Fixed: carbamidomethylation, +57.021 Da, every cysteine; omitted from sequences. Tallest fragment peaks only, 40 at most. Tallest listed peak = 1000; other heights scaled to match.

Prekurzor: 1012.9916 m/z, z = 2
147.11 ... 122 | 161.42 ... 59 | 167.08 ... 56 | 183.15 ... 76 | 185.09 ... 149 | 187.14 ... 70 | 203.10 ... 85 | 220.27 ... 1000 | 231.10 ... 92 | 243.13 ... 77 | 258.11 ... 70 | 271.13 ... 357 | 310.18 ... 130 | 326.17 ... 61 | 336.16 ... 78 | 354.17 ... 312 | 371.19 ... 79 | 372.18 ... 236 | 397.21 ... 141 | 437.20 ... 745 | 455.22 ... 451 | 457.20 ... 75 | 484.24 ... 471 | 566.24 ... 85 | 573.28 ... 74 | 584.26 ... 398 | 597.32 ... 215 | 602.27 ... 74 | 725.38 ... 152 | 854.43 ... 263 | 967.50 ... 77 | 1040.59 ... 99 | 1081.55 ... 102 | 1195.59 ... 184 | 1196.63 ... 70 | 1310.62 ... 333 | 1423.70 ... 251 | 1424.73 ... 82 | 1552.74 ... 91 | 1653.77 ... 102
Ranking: {"(+27.99)-ELTTEIDNNIEQISSYK": 0.80, "ELT(+27.99)TEIDNNIEQISSYK": 0.10}
The site of the modification is ambiguous.
Protein: Keratin, type I cytoskeletal 10 (KRT10, P13645) | Species: Homo sapiens | Observed mass: 2023.969 Da
Peak identities for the leading candidate: y1 = 147.11, TT-H2O internal = 185.09, TT internal = 203.10, TE internal = 231.10, a2 = 243.13, b2 = 271.13, y2 = 310.18, b3-H2O = 354.17, IEQ internal = 371.19, b3 = 372.18, y3 = 397.21, b4-H2O = 455.22, IDNN internal = 457.20, y4 = 484.24, b5-H2O = 584.26, y5 = 597.32, b5 = 602.27, y6 = 725.38, y7 = 854.43, y8 = 967.50, y9 = 1081.55, y10 = 1195.59, y11 = 1310.62, y12 = 1423.70, y13 = 1552.74, y14 = 1653.77

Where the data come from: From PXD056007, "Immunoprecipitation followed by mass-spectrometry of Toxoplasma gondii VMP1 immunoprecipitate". Source species: Toxoplasma gondii RH. Digestion enzyme: trypsin. Spectra were acquired by HCD fragmentation; the instrument was Q Exactive HF.